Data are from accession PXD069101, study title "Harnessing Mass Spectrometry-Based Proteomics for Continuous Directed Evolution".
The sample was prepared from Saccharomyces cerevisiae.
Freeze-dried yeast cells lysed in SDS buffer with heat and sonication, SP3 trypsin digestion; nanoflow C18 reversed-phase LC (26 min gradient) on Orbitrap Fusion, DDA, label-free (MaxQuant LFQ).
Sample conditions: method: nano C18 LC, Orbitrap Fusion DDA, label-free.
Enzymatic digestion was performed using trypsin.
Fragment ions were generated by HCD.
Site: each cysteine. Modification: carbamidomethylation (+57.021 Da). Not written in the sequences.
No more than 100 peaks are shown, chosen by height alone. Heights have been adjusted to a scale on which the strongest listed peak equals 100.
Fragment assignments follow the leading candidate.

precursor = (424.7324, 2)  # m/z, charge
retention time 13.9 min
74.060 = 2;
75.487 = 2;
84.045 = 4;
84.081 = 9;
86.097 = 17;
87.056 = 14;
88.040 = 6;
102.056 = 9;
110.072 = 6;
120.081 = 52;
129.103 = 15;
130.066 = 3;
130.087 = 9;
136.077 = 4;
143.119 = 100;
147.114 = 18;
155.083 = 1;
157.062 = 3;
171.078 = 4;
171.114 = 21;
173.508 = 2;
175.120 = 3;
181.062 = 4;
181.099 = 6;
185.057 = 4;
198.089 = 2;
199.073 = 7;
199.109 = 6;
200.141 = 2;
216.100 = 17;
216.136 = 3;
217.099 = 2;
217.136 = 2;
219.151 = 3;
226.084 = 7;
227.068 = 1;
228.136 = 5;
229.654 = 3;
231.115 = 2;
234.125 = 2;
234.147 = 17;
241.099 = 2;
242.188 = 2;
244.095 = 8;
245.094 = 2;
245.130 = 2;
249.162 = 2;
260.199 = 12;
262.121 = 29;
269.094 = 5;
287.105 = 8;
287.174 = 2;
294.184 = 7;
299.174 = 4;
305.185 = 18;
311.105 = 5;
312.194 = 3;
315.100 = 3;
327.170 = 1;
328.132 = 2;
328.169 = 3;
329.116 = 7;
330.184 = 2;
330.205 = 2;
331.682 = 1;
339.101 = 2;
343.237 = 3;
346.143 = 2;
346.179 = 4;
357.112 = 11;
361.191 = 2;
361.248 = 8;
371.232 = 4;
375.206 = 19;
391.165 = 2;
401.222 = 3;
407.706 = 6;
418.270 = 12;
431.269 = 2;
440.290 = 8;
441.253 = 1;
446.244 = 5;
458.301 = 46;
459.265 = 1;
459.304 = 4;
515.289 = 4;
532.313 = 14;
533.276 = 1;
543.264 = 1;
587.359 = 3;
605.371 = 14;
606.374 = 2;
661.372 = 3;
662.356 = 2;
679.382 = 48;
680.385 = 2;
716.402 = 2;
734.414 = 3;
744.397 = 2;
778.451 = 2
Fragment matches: 120.081 immonium F, 458.301 y4, 147.114 y1, 86.097 immonium L/I, 216.100 a2, 129.103 y1-H2O, 605.371 y5, 87.056 a1, 260.199 y2, 84.081 immonium K-NH3, 130.087 y1-NH3, 102.056 immonium E, 244.095 b2, 440.290 y4-H2O, 361.248 y3, 226.084 b2-H2O, 294.184 y5-H2O 2+, 459.304 y4 isotope, 346.179 int. FPT, 84.045 immonium E-H2O, 312.194 int. PTL, 587.359 y5-H2O, 229.654 y4 2+, 343.237 y3-H2O, 734.414 y6, 328.169 int. FPT-H2O, 391.165 b3, 242.188 y2-H2O, 606.374 y5 isotope, 74.060 immonium T, 716.402 y6-H2O, 459.265 int. FPTL, 227.068 b2-NH3
Rank 1: NEFPTLK
Match probability: 99%
PTMs: none; Share of listed intensity explained: 40%; Bond coverage: 6 of 6; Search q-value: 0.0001; Protein: 3-isopropylmalate dehydrogenase (LEU2, P04173); Protein positions: 212-218; Protein's organism: Saccharomyces cerevisiae; Order not fixed by the main ion series: none
Another precursor seems to contribute: AVFNLASK/2 at m/z 425.25, with 171.114 b2, 234.147 y2, 305.185 y3, 418.270 y4, 532.313 y5, 679.382 y6, 778.451 y7